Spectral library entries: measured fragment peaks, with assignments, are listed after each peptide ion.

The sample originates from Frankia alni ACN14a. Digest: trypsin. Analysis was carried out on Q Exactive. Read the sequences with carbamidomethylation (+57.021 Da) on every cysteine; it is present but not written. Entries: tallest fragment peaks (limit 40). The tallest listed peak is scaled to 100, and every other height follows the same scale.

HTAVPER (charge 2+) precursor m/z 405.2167
70.0662 : 2% [Imm-P]
83.0608 : 1%
110.0717 : 100% [Imm-H]
112.0874 : 1% [Imm-R-NH3]
138.0664 : 2%
156.0767 : 2%
158.0928 : 2% [y1-NH3]
166.0976 : 5%
175.1191 : 16% [y1]
193.1093 : 2%
194.0931 : 2%
195.0877 : 6%
211.1192 : 5% [a2]
221.1036 : 2% [b2-H2O]
227.1013 : 2% [PE internal]
239.1138 : 14% [b2]
248.1149 : 1%
310.1519 : 2% [b3]
365.6867 : 1%
374.1999 : 1%
384.1875 : 11% [y3-NH3]
387.6991 : 2%
391.2057 : 3% [b4-H2O]
396.2118 : 34% [precursor-H2O²⁺]
401.2148 : 8% [y3]
409.2173 : 2% [b4]
500.2846 : 4% [y4]
571.3201 : 17% [y5]
617.3054 : 1% [b6-H2O]
672.3664 : 10% [y6]
682.3525 : 7%
Probability correct: 99%

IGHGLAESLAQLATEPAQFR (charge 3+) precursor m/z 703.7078
157.1337 : 7% [LA-CO internal]
175.1192 : 10% [y1]
185.1285 : 12% [LA internal]
200.1032 : 13% [AQ internal]
201.1243 : 6% [SL internal]
309.6713 : 8% [y5²⁺]
355.1973 : 9%
383.1974 : 8% [b8²⁺]
425.7435 : 8%
430.7347 : 8% [b9-H2O²⁺]
439.7402 : 9% [b9²⁺]
475.2591 : 11% [b10²⁺]
478.2760 : 7% [b5]
539.2880 : 17% [b11²⁺]
601.3097 : 8% [y5-NH3]
618.3365 : 100% [y5]
678.3580 : 11% [b7]
695.3823 : 9%
747.3789 : 36% [y6]
765.3893 : 25% [b8]
773.3590 : 23%
808.4667 : 9%
836.4272 : 7%
848.4269 : 67% [y7]
850.4472 : 7%
860.4641 : 16% [b9-H2O]
878.4744 : 18% [b9]
901.4531 : 12% [y8-H2O]
917.4941 : 6%
919.4641 : 69% [y8]
920.4407 : 59%
949.5109 : 27% [b10]
996.5120 : 7%
1014.5338 : 7% [y9-H2O]
1032.5483 : 24% [y9]
1033.5345 : 19%
1034.5215 : 6%
1077.5702 : 27% [b11]
1160.6064 : 7% [y10]
1221.5913 : 7%
Probability correct: 99%

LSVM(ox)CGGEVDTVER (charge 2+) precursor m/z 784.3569
110.0712 : 9%
112.0871 : 13% [Imm-R-NH3]
129.1013 : 18%
157.1326 : 7%
165.0677 : 8%
166.0852 : 21%
173.1276 : 7% [a2]
175.1190 : 35% [y1]
183.1115 : 7% [b2-H2O]
185.1633 : 17%
186.0858 : 16%
201.1217 : 20% [b2]
213.1588 : 8%
244.1635 : 7%
247.1090 : 17% [VM(ox) internal]
282.1808 : 27% [b3-H2O]
300.1897 : 6% [b3]
304.1584 : 14% [y2]
308.0707 : 9% [M(ox)C internal]
447.2253 : 8% [b4]
504.2776 : 33% [y4]
600.2769 : 12% [b6-CH4SO]
619.3059 : 37% [y5]
634.7642 : 31% [y11²⁺]
652.2928 : 16%
679.3199 : 7%
685.3599 : 7%
713.3584 : 61%
718.3624 : 23% [y6]
756.3998 : 48%
766.3754 : 28%
767.3652 : 8%
847.4001 : 13% [y7]
849.4211 : 15%
904.4385 : 28% [y8]
905.4291 : 7%
961.4590 : 73% [y9]
1121.4855 : 100% [y10]
1204.5146 : 22% [y11-CH4SO]
1268.5012 : 17% [y11]
Probability correct: 99%